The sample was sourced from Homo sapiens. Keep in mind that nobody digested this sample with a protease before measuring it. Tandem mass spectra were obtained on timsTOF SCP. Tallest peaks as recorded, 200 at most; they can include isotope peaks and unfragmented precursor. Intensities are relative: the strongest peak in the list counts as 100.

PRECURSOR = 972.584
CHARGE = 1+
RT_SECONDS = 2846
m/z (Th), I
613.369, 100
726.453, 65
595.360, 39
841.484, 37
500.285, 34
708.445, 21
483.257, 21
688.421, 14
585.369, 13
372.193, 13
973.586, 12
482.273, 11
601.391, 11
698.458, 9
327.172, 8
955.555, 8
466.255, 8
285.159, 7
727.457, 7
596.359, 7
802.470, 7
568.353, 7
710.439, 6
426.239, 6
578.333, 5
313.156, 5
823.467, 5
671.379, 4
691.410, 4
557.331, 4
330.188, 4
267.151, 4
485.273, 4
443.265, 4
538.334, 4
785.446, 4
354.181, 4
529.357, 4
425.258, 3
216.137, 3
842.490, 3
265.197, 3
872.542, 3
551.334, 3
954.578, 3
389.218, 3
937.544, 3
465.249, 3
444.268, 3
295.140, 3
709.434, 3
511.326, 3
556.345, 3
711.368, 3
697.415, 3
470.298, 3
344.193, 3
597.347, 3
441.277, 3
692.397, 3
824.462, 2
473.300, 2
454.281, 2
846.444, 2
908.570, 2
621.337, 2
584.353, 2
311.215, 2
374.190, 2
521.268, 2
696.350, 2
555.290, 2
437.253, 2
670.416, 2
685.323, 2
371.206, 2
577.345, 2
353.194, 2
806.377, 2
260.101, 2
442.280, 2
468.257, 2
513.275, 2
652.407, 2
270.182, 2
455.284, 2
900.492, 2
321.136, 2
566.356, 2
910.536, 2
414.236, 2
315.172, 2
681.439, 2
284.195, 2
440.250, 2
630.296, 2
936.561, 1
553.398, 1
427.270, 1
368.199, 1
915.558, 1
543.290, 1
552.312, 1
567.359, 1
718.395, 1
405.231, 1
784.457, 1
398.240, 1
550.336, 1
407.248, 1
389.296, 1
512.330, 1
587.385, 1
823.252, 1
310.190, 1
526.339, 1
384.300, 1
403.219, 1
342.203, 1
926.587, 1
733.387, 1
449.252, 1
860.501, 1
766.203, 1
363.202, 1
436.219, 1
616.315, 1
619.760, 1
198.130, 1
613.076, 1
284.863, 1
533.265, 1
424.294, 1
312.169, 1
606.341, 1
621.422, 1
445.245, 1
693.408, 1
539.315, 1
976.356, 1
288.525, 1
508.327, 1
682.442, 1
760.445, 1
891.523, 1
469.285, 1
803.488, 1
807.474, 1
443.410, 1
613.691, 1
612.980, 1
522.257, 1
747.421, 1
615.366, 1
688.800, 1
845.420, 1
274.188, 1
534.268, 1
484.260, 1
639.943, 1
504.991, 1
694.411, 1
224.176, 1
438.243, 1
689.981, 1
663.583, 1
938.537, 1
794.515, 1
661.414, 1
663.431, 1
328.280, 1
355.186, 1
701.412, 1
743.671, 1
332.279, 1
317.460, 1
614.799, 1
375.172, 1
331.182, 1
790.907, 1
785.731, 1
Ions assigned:
473.300: y4
601.391: y5
688.421: y6
802.470: y7
915.558: y8
285.159: b3
372.193: b4
500.285: b5
613.369: b6
726.453: b7
841.484: b8
342.203: y3-H2O
455.284: y4-H2O
670.416: y6-H2O
784.457: y7-H2O
785.446: y7-NH3
354.181: b4-H2O
482.273: b5-H2O
483.257: b5-NH3
595.360: b6-H2O
708.445: b7-H2O
709.434: b7-NH3
823.467: b8-H2O
344.193: a4
585.369: a6
698.458: a7
954.578: parent-H2O
955.555: parent-NH3
216.137: SK internal
315.172: LNS internal
443.265: LNSK internal
470.298: KLLD internal
355.186: b4-H2O M+1
484.260: b5-NH3 M+1
596.359: b6-H2O M+1
727.457: b7 M+1
824.462: b8-H2O M+1
842.490: b8 M+1
Call: GLNSKLLDI
P(correct): 0.99
Next best: n/a
Modified residues: none; Formula: C43H77N11O14; Monoisotopic mass: 971.5651 Da; Explained intensity: 64%; Backbone bonds with an ion: 8 of 8; Source protein: 26S proteasome non-ATPase regulatory subunit 7 (PSMD7, P51665); Residues: 200-208; Species: Homo sapiens; Measured neutral mass: 971.577 Da